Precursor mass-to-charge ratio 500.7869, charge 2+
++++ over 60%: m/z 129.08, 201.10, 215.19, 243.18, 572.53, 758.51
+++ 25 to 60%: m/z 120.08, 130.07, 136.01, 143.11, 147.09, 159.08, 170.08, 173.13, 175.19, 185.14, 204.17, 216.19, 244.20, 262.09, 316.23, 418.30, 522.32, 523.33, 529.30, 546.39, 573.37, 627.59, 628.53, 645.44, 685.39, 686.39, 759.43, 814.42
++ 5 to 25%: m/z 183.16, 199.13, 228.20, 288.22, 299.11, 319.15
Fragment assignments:
| m/z | ion |
|---|---|
| 147.09 | y1 +K |
| 204.17 | y2 +G |
| 319.15 | y3 +D |
| 418.30 | y4 +V |
| 546.39 | y5 +Q |
| 645.44 | y6 +V |
| 758.51 | y7 +L |
| 243.18 | b2 +LE |
| 129.08 | y1-H2O |
| 529.30 | y5-NH3 |
| 215.19 | a2 |
Likeliest peptide: LELVQVDGK (very strong)
Mods: none
Calculated monoisotopic mass: 999.5601 Da
Mass error: -0.8 ppm
Matched intensity: 29%
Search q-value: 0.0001
Species: Exaiptasia diaphana
Precursor neutral mass: 999.559 Da
Stretches of unproven order: L1-E2

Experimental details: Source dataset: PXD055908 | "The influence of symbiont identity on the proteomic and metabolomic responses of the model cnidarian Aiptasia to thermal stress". Organism(s): Exaiptasia diaphana. Recorded for this sample: material: host tissue fraction (symbionts removed). The enzyme used for digestion was trypsin. For these measurements the instrument was Orbitrap Fusion Lumos and fragmentation was done by HCD. Fragments were measured at unit resolution, so match them within 0.5 m/z.